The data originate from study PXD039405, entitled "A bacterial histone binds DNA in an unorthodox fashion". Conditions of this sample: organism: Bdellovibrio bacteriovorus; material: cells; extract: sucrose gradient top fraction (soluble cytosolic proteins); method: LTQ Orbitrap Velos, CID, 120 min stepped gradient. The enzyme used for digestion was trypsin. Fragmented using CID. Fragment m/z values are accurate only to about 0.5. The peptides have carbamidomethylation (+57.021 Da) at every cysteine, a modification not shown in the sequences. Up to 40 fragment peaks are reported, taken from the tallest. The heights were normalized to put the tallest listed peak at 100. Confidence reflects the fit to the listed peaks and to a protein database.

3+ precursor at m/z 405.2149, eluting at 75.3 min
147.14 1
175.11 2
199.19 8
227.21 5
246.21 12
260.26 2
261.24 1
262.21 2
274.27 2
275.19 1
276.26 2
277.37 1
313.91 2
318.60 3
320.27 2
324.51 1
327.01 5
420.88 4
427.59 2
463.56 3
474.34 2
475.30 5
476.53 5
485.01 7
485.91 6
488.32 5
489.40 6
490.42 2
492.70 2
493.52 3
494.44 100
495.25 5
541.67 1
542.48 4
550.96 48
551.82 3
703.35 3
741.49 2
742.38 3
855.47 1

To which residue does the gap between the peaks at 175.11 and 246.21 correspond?
Difference 71.10, in line with alanine (A) (residue mass 71.04).

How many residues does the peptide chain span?
Its length is 10 residues.

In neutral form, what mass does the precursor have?
(m/z − 1.00728) × 3 = 1212.623 Da.

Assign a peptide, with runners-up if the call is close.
{"ILFHDLNDAR": "very high"}

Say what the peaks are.
175.11 -> y1; 246.21 -> y2; 475.30 -> y4; 703.35 -> y6; 420.88 -> y7(2+); 494.44 -> y8(2+); 550.96 -> y9(2+); 227.21 -> b2; 313.91 -> b5(2+); 485.01 -> b8(2+); 199.19 -> a2

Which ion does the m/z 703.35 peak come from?
m/z 703.35 is y6: the last 6 residues (DLNDAR), charge 1+.

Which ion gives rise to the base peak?
It is y8(2+) at m/z 494.44: the last 8 residues (FHDLNDAR), charge 2+.